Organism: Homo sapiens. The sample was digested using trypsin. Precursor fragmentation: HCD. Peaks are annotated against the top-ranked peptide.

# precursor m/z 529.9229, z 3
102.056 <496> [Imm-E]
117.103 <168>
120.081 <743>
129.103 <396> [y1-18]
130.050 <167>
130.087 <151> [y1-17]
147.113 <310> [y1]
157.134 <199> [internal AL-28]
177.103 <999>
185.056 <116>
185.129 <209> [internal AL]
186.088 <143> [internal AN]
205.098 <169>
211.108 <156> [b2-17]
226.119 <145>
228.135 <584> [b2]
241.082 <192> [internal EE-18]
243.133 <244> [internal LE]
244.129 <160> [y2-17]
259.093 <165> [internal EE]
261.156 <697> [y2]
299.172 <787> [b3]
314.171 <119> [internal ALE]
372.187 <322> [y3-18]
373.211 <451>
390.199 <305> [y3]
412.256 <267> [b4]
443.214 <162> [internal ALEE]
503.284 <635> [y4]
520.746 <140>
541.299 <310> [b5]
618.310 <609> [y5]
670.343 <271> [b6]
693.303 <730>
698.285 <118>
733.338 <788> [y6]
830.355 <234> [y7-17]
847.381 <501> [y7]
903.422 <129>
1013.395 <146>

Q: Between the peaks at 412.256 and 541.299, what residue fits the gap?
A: Between the peaks lies a gap of 129.043, matching glutamate (E), for which the residue mass is 129.043.

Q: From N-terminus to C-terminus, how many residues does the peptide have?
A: It contains 14 residues.

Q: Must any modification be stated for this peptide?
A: Yes. Present: deamidation on N9.

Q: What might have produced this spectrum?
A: {"VQALEEANN[+0.9840]DLENK": "98%"}

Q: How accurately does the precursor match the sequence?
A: Calculation gives m/z 529.9214, hence an error of +2.8 ppm.

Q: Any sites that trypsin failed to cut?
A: Zero.

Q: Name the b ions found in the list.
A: b2, b3, b4, b5 and b6.

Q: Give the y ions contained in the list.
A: y1, y2, y3, y4, y5, y6 and y7.